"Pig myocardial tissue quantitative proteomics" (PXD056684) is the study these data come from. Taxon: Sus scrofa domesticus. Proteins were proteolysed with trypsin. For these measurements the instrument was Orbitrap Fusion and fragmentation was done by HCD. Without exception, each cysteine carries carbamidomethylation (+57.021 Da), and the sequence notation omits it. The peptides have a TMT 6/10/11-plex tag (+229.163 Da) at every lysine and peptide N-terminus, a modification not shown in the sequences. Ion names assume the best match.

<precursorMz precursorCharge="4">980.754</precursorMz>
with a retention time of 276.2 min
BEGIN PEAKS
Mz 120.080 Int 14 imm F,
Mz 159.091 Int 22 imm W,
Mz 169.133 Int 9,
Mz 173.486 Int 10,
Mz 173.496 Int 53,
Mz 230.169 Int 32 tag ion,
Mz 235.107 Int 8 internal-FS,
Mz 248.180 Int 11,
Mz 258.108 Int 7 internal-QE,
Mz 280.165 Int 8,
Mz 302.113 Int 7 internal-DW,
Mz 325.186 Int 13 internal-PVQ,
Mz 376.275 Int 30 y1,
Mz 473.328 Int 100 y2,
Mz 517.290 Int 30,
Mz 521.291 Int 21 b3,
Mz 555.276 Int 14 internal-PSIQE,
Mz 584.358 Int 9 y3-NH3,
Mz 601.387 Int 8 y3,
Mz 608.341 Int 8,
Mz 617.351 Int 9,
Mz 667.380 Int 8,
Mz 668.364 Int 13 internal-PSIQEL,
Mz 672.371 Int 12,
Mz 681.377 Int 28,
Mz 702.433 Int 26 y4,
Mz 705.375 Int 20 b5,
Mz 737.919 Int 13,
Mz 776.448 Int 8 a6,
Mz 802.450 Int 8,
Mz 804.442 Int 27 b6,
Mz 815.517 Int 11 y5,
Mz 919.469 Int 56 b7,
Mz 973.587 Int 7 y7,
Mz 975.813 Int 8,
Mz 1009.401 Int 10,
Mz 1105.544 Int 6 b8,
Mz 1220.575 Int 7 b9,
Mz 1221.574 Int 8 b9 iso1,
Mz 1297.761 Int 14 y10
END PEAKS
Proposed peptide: GFSPSVDWDTVDFDSAPSIQELPVQSAITQPK
Reliability: high, 90%
Modified residues: only the fixed ones
Chemical formula: C171[13C]8H273N39[15N]2O57
Calculated mass: 3918.9933 Da
Share of listed intensity explained: 69%
Bonds covered: 13 of 31
Source protein: Sulfite oxidase, mitochondrial (SUOX, A0A8D1Z3D4)
Protein positions: 402-433
Observed mass: 3918.987 Da
Order not shown by the fragments: G1-S3, P4-S5, T10-L22, P23-Q25, S26-A27